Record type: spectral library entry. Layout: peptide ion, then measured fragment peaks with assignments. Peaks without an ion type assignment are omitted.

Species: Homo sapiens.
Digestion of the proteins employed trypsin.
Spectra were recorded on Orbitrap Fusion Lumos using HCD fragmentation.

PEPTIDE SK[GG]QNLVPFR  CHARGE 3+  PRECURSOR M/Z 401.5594
120.080 (I=13) <F immonium>, 175.119 (I=37) <y1>, 197.127 (I=5) <int. VP>,
322.188 (I=11) <y2>, 419.241 (I=100) <y3>, 518.307 (I=10) <y4>,
572.277 (I=16) <b4>, 685.361 (I=16) <b5>
ID confidence: confident

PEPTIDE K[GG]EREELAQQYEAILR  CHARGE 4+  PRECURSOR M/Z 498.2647
175.119 (I=19) <y1>, 200.103 (I=14) <int. AQ>, 271.177 (I=12) <y2-NH3>,
288.202 (I=23) <y2>, 393.690 (I=6) <b5^2>, 401.287 (I=22) <y3>,
450.234 (I=32) <b6^2>, 472.325 (I=100) <y4>, 476.745 (I=7) <b7-H2O^2>,
485.753 (I=57) <b7^2>, 549.782 (I=48) <b8^2>, 583.356 (I=20) <y5-H2O>,
601.368 (I=79) <y5>, 613.810 (I=15) <b9^2>, 614.312 (I=17) <b9^2 M+1>,
764.432 (I=40) <y6>, 786.373 (I=21) <b5>, 899.463 (I=25) <b6>,
970.495 (I=45) <b7>, 1098.543 (I=19) <b8>
ID confidence: confident